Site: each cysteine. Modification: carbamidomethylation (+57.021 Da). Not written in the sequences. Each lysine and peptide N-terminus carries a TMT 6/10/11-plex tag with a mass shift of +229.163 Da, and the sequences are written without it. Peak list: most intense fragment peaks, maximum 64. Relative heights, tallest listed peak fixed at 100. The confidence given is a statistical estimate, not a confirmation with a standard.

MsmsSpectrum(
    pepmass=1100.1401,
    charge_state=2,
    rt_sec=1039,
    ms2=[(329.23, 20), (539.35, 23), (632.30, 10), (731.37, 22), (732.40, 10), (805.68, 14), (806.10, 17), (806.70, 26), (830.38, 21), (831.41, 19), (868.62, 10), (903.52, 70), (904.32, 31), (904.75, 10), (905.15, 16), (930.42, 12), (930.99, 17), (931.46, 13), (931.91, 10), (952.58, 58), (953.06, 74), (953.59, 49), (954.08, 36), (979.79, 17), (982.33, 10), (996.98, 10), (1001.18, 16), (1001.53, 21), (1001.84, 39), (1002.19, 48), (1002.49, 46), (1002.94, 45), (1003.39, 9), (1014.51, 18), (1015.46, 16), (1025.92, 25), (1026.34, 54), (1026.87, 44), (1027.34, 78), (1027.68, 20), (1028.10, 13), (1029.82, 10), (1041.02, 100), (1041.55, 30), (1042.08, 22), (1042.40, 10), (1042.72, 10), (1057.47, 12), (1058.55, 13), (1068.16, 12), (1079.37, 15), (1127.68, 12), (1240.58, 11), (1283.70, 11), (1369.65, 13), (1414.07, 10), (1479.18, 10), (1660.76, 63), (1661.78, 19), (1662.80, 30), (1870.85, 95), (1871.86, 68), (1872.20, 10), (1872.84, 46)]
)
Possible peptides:
  VPIPCYLIALVVGALESR [90%]
Modifications: only the fixed ones
Molecular formula: C99[13C]4H172N23[15N]O26S
Calculated monoisotopic mass: 2198.2700 Da
Backbone bonds with an ion: 8 of 17
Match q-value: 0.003
Neutral mass: 2198.266 Da
Order taken from the database: P2-I3, P4-Y6, A9-L10, G13-R18
Labelled peaks: 329.23 [b1]; 539.35 [b3]; 632.30 [y6]; 731.37 [y7]; 732.40 [y7 isotope]; 830.38 [y8]; 931.46 [a6]; 1014.51 [y10]; 1127.68 [y11]; 1240.58 [y12]; 1369.65 [b10]; 1660.76 [y15]; 1661.78 [y15 isotope]; 1870.85 [y17]; 1871.86 [y17 isotope]

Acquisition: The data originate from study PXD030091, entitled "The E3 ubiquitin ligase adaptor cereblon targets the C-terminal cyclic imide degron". The study covers Homo sapiens and Bos taurus. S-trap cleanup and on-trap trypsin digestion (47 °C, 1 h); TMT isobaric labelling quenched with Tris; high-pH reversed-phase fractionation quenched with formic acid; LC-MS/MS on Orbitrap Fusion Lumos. Recorded for this sample: strain: HEK293T; material: cells. The enzyme used for digestion was trypsin. Instrument = Orbitrap Fusion Lumos; fragmentation = CID. Expect fragment mass errors of up to 0.5 m/z.